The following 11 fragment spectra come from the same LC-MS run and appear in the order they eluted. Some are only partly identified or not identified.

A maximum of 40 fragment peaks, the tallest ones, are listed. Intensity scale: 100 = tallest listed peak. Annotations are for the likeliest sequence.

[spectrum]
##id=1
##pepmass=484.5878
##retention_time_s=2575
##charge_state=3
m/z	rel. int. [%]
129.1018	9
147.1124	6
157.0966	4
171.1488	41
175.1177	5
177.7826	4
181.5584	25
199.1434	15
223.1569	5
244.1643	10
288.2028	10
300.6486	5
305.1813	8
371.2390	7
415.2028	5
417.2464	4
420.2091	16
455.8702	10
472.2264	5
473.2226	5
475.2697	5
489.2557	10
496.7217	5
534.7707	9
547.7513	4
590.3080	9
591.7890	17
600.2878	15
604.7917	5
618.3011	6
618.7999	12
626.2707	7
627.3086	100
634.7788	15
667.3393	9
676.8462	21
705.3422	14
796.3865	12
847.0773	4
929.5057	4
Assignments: 171.1488 (a2+), 175.1177 (y1+), 199.1434 (b2+), 288.2028 (y2+), 417.2464 (y3+), 534.7707 (y8++), 591.7890 (y9++), 618.3011 (y10-H2O++), 618.7999 (y10-NH3++), 627.3086 (y10++), 667.3393 (y5+), 676.8462 (y11++), 796.3865 (y6+)
Sequence: VVANSK(cam)ESYELR
Posterior probability: 70%
Lower-ranked matches: another sequence or form - 30%

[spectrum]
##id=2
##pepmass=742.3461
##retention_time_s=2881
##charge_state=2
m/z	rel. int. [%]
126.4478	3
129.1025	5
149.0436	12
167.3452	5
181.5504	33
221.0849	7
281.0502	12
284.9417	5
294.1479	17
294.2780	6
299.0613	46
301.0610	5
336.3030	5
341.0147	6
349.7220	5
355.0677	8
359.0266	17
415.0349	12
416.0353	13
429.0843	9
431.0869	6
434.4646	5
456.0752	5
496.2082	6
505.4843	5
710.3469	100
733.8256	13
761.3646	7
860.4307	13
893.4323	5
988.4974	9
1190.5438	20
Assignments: 129.1025 (y1-H2O+), 294.1479 (y2+), 496.2082 (y4+), 710.3469 (precursor-CH4SO++), 733.8256 (precursor-NH3++), 761.3646 (b6+), 860.4307 (b7+), 893.4323 (y8+), 988.4974 (b8+), 1190.5438 (b10+)
Sequence: (cam)-RFDDAVVQSDM(ox)K
Posterior probability: 20%
Lower-ranked matches: RFDD(cam)AVVQSDM(ox)K - 10%; RFD(cam)DAVVQSDM(ox)K - 10%; another sequence or form - 60%

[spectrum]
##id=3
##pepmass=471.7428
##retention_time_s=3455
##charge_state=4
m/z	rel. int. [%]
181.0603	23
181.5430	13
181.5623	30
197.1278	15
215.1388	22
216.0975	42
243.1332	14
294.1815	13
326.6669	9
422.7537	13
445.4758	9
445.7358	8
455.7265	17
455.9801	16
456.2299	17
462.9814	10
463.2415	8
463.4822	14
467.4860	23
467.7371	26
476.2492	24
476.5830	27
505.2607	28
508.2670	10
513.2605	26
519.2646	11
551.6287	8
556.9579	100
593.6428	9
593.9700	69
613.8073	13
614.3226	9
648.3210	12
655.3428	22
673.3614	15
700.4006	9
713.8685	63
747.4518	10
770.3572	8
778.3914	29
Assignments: 197.1278 (y3++), 215.1388 (LE-CO internal), 216.0975 (b2+), 243.1332 (LE internal), 294.1815 (y2+), 467.4860 (precursor-NH3++++), 467.7371 (precursor-NH3++++ iso1), 476.2492 (y11+++), 476.5830 (y11+++ iso1), 519.2646 (y12+++), 556.9579 (y13+++), 655.3428 (y5+), 713.8685 (y11++), 778.3914 (y12++)
Sequence: SQLESKENQK(cam)FDVFK
Posterior probability: 30%
Lower-ranked matches: SQLESK(cam)ENQKFDVFK - 25%; SQLESKE(cam)NQKFDVFK - 15%; another sequence or form - 30%

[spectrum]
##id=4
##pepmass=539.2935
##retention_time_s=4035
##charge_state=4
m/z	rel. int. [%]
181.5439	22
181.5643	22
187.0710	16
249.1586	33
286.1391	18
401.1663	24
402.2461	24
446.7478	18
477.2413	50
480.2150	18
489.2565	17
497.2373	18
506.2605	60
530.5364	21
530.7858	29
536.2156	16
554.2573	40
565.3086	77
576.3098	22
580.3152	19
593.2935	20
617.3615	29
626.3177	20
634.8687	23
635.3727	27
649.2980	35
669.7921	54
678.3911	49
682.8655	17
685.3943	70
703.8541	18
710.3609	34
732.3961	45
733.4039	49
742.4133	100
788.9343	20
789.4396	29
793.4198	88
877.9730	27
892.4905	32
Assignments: 554.2573 (b6-H2O+), 617.3615 (y5+), 634.8687 (y11++), 635.3727 (y11++ iso1), 685.3943 (y12++), 703.8541 (b14-H2O++), 733.4039 (y13-H2O++), 742.4133 (y13++), 877.9730 (y16++)
Sequence: QATVGDVNTDRPGLLDLK(cam)GK
Posterior probability: 25%
Lower-ranked matches: QATVGDVNTDRPGLLD(cam)LKGK - 10%; another sequence or form - 65%

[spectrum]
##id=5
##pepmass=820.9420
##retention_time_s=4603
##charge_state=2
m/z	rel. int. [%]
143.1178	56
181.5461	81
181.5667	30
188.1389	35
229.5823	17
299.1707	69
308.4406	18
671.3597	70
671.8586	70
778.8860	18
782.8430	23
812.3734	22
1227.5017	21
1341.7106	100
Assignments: nothing assigned
Sequence: unidentified

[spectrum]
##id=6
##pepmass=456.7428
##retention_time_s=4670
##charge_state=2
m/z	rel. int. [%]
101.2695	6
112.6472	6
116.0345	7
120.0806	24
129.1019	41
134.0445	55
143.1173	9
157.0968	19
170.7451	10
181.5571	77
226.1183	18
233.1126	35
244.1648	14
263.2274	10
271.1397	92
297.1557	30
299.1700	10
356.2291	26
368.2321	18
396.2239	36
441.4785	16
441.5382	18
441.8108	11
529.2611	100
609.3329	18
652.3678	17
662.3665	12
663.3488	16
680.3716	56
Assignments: 116.0345 (y1-H2O+), 129.1019 (a2+), 134.0445 (y1+), 157.0968 (b2+), 226.1183 (PGA internal), 233.1126 (y2+), 271.1397 (b3+), 297.1557 (PGAA internal), 299.1700 (GAAV internal), 396.2239 (PGAAV internal), 529.2611 (y6+), 609.3329 (b7+), 662.3665 (b8-H2O+), 663.3488 (b8-NH3+), 680.3716 (b8+)
Sequence: GVNLPGAAVD
Posterior probability: 99%
Lower-ranked matches: none in contention

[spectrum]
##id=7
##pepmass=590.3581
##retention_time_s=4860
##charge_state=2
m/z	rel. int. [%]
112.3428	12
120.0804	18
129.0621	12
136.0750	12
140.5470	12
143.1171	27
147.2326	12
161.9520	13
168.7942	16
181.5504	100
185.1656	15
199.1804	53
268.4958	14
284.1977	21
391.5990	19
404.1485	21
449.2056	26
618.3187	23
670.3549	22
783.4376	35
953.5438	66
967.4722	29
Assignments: 199.1804 (a2+), 284.1977 (b3+), 670.3549 (y5+), 783.4376 (y6+), 953.5438 (y8+)
Sequence: ILGLLDTH(cam)LK
Posterior probability: 25%
Lower-ranked matches: ILGLLD(cam)THLK - 10%; another sequence or form - 65%

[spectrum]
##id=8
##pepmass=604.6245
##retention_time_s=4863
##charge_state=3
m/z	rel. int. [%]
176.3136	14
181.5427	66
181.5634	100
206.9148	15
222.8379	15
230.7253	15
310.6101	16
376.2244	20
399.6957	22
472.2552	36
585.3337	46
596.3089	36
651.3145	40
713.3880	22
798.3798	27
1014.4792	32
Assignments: 399.6957 (y6++), 472.2552 (b4+), 585.3337 (b5+), 651.3145 (y5+), 713.3880 (b6+), 798.3798 (y6+), 1014.4792 (b9+)
Sequence: RDSLLQDGEFTM(ox)DLR
Posterior probability: 90%
Lower-ranked matches: none in contention

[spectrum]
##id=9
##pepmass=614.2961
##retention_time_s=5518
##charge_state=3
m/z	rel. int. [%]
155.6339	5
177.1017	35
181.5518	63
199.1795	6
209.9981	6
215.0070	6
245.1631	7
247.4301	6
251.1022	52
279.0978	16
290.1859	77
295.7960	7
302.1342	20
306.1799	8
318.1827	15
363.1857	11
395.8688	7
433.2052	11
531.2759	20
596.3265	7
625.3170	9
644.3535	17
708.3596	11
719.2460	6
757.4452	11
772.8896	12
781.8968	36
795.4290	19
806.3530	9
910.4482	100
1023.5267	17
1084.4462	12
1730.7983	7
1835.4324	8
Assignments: 251.1022 (a2+), 279.0978 (b2+), 302.1342 (y3+), 531.2759 (y5+), 644.3535 (y6+), 708.3596 (y13++), 757.4452 (y7+), 772.8896 (y14-H2O++), 781.8968 (y14++), 1084.4462 (b9+)
Sequence: DYFGAHTYELLTKPGE
Posterior probability: 90%
Lower-ranked matches: none in contention

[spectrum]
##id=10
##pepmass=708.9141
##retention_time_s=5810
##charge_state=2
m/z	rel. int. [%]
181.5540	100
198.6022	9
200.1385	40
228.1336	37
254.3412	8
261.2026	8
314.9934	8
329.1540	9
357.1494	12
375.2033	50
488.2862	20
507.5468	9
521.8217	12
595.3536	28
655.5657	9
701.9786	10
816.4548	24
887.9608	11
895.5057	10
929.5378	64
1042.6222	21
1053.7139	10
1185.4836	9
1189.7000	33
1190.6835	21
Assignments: 200.1385 (a2+), 228.1336 (b2+), 375.2033 (b3+), 488.2862 (b4+), 521.8217 (y9++), 595.3536 (y10++), 816.4548 (y7+), 929.5378 (y8+), 1042.6222 (y9+), 1189.7000 (y10+)
Sequence: (cam)-GLFIIDDKGILR
Posterior probability: 35%
Lower-ranked matches: another sequence or form - 65%

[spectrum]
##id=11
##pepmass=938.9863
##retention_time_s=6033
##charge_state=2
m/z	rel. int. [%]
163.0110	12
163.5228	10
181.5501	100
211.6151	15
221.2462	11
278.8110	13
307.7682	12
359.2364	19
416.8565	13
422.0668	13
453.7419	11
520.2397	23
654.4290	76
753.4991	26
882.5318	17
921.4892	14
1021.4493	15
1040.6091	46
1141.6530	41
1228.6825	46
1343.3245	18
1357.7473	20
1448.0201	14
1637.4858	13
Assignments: 359.2364 (y3+), 520.2397 (b5+), 654.4290 (y6+), 753.4991 (y7+), 882.5318 (y8+), 1040.6091 (y10+), 1141.6530 (y11+), 1228.6825 (y12+), 1357.7473 (y13+)
Sequence: SDFGLESTTGEVPVVAIR
Posterior probability: 90%
Lower-ranked matches: none in contention

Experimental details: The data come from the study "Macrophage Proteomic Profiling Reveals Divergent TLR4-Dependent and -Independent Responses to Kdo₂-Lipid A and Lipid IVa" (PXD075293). Organism: Mus musculus. The digestion used trypsin. Recorded with HCD fragmentation (instrument: LTQ Orbitrap Elite).